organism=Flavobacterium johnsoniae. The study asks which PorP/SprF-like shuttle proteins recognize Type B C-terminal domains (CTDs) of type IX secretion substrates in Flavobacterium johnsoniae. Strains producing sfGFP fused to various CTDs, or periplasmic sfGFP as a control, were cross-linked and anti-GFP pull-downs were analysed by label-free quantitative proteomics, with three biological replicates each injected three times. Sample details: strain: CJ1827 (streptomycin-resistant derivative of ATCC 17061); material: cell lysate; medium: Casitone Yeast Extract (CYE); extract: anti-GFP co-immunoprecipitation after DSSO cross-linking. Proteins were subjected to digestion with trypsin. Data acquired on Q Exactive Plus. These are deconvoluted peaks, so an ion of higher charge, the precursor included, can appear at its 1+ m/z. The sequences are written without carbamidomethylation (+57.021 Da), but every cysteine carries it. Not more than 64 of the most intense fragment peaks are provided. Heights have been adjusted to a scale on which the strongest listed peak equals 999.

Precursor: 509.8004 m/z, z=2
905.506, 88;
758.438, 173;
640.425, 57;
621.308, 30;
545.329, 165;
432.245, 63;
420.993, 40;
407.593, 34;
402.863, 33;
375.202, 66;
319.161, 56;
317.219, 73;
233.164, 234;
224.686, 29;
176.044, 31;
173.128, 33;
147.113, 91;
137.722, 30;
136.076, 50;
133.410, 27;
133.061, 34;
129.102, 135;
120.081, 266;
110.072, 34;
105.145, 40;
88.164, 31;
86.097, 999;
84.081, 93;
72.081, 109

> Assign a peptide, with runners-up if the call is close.
IFNVLLGDK (0.99)

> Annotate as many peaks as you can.
147.113 (y1+), 319.161 (y3+), 432.245 (y4+), 545.329 (y5+), 758.438 (y7+), 905.506 (y8+), 375.202 (b3+), 129.102 (y1-H2O+), 233.164 (a2+), 72.081 (imm V), 84.081 (imm K-NH3), 86.097 (imm L/I), 120.081 (imm F)